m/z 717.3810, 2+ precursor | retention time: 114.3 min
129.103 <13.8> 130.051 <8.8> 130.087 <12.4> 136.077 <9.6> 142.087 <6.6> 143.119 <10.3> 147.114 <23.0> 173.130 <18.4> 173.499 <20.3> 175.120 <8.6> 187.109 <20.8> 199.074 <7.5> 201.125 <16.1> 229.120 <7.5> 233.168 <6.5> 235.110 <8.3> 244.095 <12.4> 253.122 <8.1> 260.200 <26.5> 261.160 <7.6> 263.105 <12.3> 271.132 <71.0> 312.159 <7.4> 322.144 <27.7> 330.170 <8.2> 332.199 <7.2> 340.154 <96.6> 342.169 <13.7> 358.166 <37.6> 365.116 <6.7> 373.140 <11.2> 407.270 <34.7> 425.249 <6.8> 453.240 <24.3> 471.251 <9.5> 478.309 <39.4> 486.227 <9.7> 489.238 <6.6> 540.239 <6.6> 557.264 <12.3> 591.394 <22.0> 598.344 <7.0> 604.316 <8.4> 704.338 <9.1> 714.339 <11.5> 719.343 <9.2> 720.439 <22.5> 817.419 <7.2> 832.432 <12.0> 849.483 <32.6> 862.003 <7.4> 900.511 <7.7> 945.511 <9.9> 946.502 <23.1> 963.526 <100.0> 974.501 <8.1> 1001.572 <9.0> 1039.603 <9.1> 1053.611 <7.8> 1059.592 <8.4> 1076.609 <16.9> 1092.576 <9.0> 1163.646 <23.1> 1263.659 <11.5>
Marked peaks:
963.526 y8
340.154 b3-18
271.132 b2
478.309 y4
358.166 b3
407.270 y3
849.483 y7
260.200 y2
453.240 b4-18
946.502 y8-17
1163.646 y10
147.114 y1
720.439 y6
591.394 y5
173.130 int SL-28
1076.609 y9
201.125 int SL
129.103 y1-18
244.095 int NE
130.087 y1-17
714.339 b6
373.140 int NEE
945.511 y8-18
486.227 int LNEE
471.251 b4
1059.592 y9-17
330.170 a3
253.122 b2-18
332.199 int IAF
425.249 y7^2
142.087 b1
Candidates, best first:
1) [Formyl]-IESLNEEIAFLK	weak
2) [Formyl]-IESLNEELAFLK	weak
I/L variants: identical fragment masses.
Neutral mass: 1432.747 Da

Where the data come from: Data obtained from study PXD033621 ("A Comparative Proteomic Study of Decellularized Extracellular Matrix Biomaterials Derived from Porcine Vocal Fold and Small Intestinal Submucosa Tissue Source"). The sample was prepared from Sus scrofa. Recorded for this sample: material: small intestinal submucosa; treatment: decellularized (commercial). Proteolysis was carried out with trypsin. Which instrument? Orbitrap Fusion.